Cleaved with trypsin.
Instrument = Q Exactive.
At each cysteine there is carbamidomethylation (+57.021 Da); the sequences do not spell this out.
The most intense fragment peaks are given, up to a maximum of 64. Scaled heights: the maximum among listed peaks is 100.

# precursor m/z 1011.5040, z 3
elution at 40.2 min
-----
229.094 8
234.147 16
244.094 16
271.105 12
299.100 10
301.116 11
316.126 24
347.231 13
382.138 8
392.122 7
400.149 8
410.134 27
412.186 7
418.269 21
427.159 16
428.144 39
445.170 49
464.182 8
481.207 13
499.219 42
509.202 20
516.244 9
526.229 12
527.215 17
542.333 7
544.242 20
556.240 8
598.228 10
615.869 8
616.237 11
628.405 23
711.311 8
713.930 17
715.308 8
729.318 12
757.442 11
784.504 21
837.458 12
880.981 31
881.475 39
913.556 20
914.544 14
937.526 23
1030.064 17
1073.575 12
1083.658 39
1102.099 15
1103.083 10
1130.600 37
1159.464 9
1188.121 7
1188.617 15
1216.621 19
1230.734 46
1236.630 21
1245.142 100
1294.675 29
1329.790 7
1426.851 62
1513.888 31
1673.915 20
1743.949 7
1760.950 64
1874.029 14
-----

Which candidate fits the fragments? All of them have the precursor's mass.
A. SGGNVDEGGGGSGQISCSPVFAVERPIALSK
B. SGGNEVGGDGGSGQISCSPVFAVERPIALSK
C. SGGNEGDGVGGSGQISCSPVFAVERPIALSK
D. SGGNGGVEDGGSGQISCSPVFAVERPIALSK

Answer: B (SGGNEVGGDGGSGQISCSPVFAVERPIALSK). Totals of matched b and y ions: 27 for A, 33 for B, 29 for C and 28 for D.

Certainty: confident
Matched peaks: 229.09 (GGN internal), 234.15 (y(2)), 244.09 (NE internal), 299.10 (b(4)-NH3), 301.12 (GNE internal), 316.13 (b(4)), 347.23 (y(3)), 418.27 (y(4)), 427.16 (b(5)-H2O), 428.14 (b(5)-NH3), 445.17 (b(5)), 516.24 (a(6)), 526.23 (b(6)-H2O), 527.22 (b(6)-NH3), 542.33 (y(10)++), 544.24 (b(6)), 615.87 (y(11)++), 628.41 (y(6)), 713.93 (y(13)++), 757.44 (y(14)++), 784.50 (y(7)), 837.46 (y(15)++), 880.98 (y(16)++), 881.48 (y(16)++ iso1), 913.56 (y(8)), 937.53 (y(17)++), 1030.06 (y(19)++), 1073.58 (y(20)++), 1083.66 (y(10)), 1102.10 (y(21)++), 1130.60 (y(22)++), 1159.46 (b(14)), 1188.12 (y(23)++), 1188.62 (y(23)++ iso1), 1216.62 (y(24)++), 1230.73 (y(11)), 1236.63 (y(25)-NH3++), 1245.14 (y(25)++), 1294.68 (y(26)++), 1329.79 (y(12)), 1426.85 (y(13)), 1513.89 (y(14)), 1673.92 (y(15)), 1743.95 (y(16)-NH3), 1760.95 (y(16)), 1874.03 (y(17))